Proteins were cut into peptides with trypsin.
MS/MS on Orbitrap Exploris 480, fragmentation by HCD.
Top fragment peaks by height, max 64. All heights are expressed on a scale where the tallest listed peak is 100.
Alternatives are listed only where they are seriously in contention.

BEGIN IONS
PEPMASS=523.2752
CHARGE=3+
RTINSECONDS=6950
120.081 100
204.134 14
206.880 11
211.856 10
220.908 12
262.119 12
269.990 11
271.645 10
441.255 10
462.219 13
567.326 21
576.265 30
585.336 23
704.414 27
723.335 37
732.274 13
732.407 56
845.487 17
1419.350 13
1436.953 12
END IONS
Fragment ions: 204.134 (y2) | 462.219 (y4) | 576.265 (y5) | 723.335 (y6) | 585.336 (b5) | 732.407 (b6) | 845.487 (b7) | 567.326 (b5-H2O) | 704.414 (a6) | 262.119 (FN internal) | 120.081 (imm F)
Match: IRDVTFLFNEEGK
Estimated confidence: firm
Mods: none
Molecular formula: C71H110N18O22
Calculated monoisotopic mass: 1566.8042 Da
Mass error: -0.3 ppm
Backbone bonds with an ion: 6 of 12
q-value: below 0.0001
Observed mass: 1566.804 Da